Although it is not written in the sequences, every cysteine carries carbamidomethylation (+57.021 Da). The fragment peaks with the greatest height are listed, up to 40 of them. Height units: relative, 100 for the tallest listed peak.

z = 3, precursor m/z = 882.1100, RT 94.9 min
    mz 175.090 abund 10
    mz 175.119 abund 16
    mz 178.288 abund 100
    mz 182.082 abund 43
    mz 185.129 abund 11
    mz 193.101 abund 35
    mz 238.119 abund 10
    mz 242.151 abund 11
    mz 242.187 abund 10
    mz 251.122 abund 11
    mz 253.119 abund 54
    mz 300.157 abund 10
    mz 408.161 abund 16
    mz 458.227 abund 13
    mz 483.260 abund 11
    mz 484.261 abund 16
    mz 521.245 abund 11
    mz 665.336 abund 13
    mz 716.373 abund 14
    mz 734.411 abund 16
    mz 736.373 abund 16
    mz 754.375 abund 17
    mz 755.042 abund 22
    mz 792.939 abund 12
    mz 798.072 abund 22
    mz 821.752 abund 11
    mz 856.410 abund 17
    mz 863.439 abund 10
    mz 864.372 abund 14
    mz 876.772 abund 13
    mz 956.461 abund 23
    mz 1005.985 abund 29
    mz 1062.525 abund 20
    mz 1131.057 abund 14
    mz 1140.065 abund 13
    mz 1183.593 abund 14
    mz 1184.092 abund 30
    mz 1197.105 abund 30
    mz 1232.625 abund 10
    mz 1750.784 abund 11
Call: FMELIDALAQETADMPLHVQTDR (confidence 85%)
Modified residues: none | Calculated mass: 2643.2673 Da | Error: +15.5 ppm | Explained intensity: 22% | Bonds covered: 7 of 22 | Source protein: DNA helicase II (uvrD, P03018) | Position in protein: 461-483 | Stretches of unproven order: F1-M2, D6-L8, A9-M15, P16-D22
Fragment ions: y1+ = 175.119 | y8++ = 483.260 | y15++ = 856.410 | y18++ = 1005.985 | y19++ = 1062.525 | y21++ = 1183.593 | b3+ = 408.161 | b4+ = 521.245 | a2+ = 251.122 | y21++ 13C = 1184.092

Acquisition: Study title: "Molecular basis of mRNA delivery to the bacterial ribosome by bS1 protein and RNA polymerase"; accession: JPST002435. Species: Escherichia coli. The sample was digested using trypsin. Instrument: Orbitrap Fusion Lumos; fragmentation: HCD.